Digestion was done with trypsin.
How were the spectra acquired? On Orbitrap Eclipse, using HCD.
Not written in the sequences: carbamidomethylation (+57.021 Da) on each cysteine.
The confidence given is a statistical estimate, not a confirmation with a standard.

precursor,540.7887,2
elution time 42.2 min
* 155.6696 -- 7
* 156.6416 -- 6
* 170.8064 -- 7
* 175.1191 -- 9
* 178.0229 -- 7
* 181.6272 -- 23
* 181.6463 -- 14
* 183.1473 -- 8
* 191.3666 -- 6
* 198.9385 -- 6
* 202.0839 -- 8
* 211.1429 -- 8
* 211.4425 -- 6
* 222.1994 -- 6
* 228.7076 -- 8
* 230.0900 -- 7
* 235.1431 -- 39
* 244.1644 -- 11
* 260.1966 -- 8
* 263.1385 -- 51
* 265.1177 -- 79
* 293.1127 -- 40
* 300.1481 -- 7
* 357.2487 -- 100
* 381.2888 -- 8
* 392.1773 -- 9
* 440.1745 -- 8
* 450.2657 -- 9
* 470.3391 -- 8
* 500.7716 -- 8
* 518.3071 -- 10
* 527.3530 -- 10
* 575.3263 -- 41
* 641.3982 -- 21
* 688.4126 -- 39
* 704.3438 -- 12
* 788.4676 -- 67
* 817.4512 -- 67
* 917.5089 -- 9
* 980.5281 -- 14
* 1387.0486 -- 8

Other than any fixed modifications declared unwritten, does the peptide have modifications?
No reportable modification.

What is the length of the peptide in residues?
9 residues in total.

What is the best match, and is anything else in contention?
YEFNGIPLK, probability 99%

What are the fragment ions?
int. IP-CO (183.1473) | int. IP (211.1429) | y(2) (260.1966) | a(2) (265.1177) | b(2) (293.1127) | y(3) (357.2487) | y(5) (527.3530) | y(6) (641.3982) | y(7) (788.4676) | y(8) (917.5089)